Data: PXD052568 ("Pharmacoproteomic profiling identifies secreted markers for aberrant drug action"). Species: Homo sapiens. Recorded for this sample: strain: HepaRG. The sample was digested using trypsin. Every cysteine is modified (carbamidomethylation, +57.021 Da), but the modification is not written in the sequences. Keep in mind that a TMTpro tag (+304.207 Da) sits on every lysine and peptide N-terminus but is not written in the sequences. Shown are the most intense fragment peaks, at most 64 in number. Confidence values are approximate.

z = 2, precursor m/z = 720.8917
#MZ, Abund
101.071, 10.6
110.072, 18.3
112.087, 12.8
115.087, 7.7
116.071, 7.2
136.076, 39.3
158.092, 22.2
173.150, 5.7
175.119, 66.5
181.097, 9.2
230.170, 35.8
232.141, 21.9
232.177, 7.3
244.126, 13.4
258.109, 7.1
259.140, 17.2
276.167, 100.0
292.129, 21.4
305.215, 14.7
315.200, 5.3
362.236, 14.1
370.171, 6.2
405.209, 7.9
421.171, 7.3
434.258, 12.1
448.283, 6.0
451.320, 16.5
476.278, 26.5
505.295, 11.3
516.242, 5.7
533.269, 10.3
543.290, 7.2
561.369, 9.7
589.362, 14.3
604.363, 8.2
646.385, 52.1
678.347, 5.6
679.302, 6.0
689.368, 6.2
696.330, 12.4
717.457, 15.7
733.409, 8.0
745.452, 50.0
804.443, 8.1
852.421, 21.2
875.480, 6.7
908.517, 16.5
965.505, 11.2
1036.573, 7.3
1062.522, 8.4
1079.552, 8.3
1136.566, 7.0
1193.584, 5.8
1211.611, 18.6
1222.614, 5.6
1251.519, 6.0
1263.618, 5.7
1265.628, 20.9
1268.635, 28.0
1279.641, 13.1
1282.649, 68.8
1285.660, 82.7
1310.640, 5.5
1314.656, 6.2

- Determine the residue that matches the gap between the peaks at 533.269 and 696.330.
  With a residue mass of 163.063, tyrosine (Y) matches the gap of 163.061.

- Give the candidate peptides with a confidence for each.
  GNLGVYQETR [firm]

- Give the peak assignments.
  {"101.07": "Imm-Q", "112.09": "Imm-R-17", "136.08": "Imm-Y", "158.09": "y1-17", "175.12": "y1", "258.11": "internal QE", "259.14": "y2-17", "276.17": "y2", "292.13": "internal YQ", "305.22": "cleaved tag", "362.24": "b1", "405.21": "y3", "421.17": "internal YQE", "448.28": "a2", "476.28": "b2", "516.24": "y4-17", "533.27": "y4", "561.37": "a3", "589.36": "b3", "646.39": "b4", "679.30": "y5-17", "696.33": "y5", "717.46": "a5", "745.45": "b5", "852.42": "y7", "908.52": "b6", "965.51": "y8", "1036.57": "b7", "1062.52": "y9-17", "1079.55": "y9"}

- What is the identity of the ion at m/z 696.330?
  m/z 696.330 is identified as y5, representing the last 5 residues (YQETR), charge 1+.

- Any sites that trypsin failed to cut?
  None present.

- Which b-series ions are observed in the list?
  b1, b2, b3, b4, b5, b6 and b7.